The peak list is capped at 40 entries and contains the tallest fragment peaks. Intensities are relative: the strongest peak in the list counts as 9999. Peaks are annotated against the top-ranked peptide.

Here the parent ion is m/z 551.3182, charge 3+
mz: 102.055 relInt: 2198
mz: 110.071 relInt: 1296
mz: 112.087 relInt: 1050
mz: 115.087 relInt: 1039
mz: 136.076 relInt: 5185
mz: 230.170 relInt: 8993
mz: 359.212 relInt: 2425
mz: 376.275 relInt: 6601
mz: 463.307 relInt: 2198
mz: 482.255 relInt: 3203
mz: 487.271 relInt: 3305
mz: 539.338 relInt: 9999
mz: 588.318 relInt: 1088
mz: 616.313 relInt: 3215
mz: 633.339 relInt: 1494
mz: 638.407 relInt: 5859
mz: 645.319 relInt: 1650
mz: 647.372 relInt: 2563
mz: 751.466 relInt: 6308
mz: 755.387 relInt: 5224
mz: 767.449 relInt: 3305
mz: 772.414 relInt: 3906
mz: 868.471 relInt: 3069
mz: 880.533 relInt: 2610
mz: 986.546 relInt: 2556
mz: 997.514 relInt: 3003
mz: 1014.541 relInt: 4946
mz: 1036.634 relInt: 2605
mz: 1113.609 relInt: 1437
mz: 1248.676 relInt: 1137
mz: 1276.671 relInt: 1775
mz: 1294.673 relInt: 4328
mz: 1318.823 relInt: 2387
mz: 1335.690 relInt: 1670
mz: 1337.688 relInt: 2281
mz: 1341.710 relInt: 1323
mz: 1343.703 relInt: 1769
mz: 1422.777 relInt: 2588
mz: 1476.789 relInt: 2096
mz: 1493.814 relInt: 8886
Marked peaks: y2 (539.34); cleaved tag (230.17); y1 (376.28); y3 (638.41); b4-NH3 (755.39); immonium Y (136.08); b6 (1014.54); b4 (772.41); b2 (487.27); y4 (767.45); b3 (616.31); b5-NH3 (868.47); b6-NH3 (997.51); y5 (880.53); y6 (1036.63); y8²⁺ (647.37); a6 (986.55); b1 (359.21); immonium E (102.06); b8 (1276.67); b7 (1113.61); a8 (1248.68); a3 (588.32); immonium R-NH3 (112.09)
Best match: (+229.16)-EQERLEVYK(+229.16) (99%)
Share of listed intensity explained: 66%; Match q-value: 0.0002; Stretches of unproven order: none

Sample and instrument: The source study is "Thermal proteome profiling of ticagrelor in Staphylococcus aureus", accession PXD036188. Source organism: Staphylococcus aureus. Sample conditions: tmt mix: ticagrelor doses and temperatures (2D thermal proteome profiling). The protease here was trypsin. Instrument used: Q Exactive.